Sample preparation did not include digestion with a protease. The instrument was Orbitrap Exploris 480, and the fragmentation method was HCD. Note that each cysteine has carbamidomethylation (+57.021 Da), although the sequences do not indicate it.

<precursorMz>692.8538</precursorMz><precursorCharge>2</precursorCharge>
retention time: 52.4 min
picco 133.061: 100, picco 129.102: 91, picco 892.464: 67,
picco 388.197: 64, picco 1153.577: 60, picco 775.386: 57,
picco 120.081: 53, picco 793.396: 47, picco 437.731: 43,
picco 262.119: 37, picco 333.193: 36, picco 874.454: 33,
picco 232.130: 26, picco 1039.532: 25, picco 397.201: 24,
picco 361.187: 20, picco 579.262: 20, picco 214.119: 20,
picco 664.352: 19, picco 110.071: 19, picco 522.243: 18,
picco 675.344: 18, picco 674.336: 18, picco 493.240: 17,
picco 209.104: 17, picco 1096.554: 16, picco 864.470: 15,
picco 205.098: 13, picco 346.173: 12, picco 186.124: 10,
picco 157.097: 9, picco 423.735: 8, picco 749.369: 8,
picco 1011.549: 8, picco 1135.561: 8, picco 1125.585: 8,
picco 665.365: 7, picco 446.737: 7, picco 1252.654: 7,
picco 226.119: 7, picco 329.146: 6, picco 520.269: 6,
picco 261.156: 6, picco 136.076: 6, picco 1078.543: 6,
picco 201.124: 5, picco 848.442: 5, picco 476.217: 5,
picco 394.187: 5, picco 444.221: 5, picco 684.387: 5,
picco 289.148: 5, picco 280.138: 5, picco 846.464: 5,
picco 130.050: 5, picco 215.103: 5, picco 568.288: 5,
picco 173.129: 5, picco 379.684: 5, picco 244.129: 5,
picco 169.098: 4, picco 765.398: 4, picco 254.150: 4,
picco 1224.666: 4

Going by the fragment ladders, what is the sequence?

Precursor neutral mass is 1383.693 Da (m/z 692.8538, charge state 2+).

y series from the C-terminal end, starting value H2O + H+ (19.018):
y1 133.061: +114.043 = N
y2 232.130: +99.069 = V
y3 289.148: +57.018 = G
y4 346.173: +57.025 = G
y5 493.240: +147.067 = F
MH+ exceeds the last y ion by 891.46, corresponding to a stretch of undetermined residues

From the N-terminus, the b series, with one proton (1.007) as its origin:
b2 209.104: +208.097 = a gap, perhaps A + H
b3 280.138: +71.034 = A
b? 394.187: +114.049 = a mass that would fit N, or G + G
b? 522.243: +128.056 = Q
b? 579.262: +57.019 = G
b? 793.396: +214.134 = a gap, perhaps L/I + T
b? 892.464: +99.068 = V
b? 1039.532: +147.068 = F
b? 1096.554: +57.022 = G
b? 1153.577: +57.023 = G
b? 1252.654: +99.077 = V
What remains between the final b ion and the whole peptide (MH+, less water)? 114.04 = N

These steps get as far as [gap 208.097]A[gap 114.049]QG[gap 214.134]VFGGVN, leaving the gaps open.

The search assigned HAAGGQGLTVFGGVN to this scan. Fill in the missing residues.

HA accounts for the 208.097 gap (calc. 208.096).
GG accounts for the 114.049 gap (calc. 114.043).
LT accounts for the 214.134 gap (calc. 214.132).
Total: 1383.690 Da calculated, 1383.693 Da from the precursor.

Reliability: 0.99
Assignments:
- 133.06: y1
- 129.10: int. GV-CO
- 892.46: b10
- 388.20: b9-H2O^2
- 1153.58: b13
- 775.39: b9-H2O
- 120.08: immonium F
- 793.40: b9
- 437.73: b10-H2O^2
- 262.12: int. FGG
- 874.45: b10-H2O
- 232.13: y2
- 1039.53: b11
- 397.20: b9^2
- 361.19: int. VFGG
- 579.26: b7
- 214.12: y2-H2O
- 110.07: immonium H
- 522.24: b6
- 675.34: y7-H2O
- 674.34: b8-H2O
- 493.24: y5
- 209.10: b2
- 1096.55: b12
- 864.47: a10
- 205.10: int. FG
- 346.17: y4
- 157.10: int. GV
- 1135.56: b13-H2O
- 1125.59: a13
- 446.74: b10^2
- 1252.65: b14
- 329.15: y4-NH3
- 520.27: b11^2
- 1078.54: b12-H2O
- 201.12: int. TV
- 476.22: y5-NH3
- 394.19: b5
- 289.15: y3
- 280.14: b3
- 215.10: y2-NH3
- 568.29: b13-H2O^2
- 173.13: int. TV-CO
- 765.40: a9